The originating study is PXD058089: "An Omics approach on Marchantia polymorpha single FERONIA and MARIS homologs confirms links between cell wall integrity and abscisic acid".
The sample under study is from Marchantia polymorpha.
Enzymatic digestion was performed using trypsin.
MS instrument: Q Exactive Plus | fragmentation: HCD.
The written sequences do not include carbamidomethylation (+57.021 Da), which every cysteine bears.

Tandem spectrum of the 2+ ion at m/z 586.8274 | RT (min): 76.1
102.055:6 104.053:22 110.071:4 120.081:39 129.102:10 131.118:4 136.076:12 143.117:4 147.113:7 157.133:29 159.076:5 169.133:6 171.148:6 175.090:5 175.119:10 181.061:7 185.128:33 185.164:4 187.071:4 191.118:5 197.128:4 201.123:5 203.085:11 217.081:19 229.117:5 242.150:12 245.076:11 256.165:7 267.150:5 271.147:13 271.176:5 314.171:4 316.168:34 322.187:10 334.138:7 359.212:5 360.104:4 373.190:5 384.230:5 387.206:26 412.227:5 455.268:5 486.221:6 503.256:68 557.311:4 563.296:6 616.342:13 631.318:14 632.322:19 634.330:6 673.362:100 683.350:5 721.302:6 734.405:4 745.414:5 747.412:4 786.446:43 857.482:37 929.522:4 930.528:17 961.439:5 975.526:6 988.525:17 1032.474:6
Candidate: ALMALGLPSSGR
Match confidence: near certain, 99%
Lower-ranked matches: none
Modified residues: none; Molecular formula: C50H89N15O15S; Calculated monoisotopic mass: 1171.6383 Da; Intensity explained: 58%; Bond coverage: 7 of 11; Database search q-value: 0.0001; Neutral mass: 1171.640 Da; Order not fixed by the main ion series: A1-L2, P8-G11
Labelled peaks: imm(M) at 104.053; a2 at 157.133; internal MA-CO at 175.090; y1 at 175.119; b2 at 185.128; internal MA at 203.085; internal ALG at 242.150; b3 at 316.168; a4 at 359.212; internal MALG at 373.190; b4 at 387.206; y5 at 503.256; b6 at 557.311; y6 at 616.342; y7 at 673.362; y8 at 786.446; y9 at 857.482; y10 at 988.525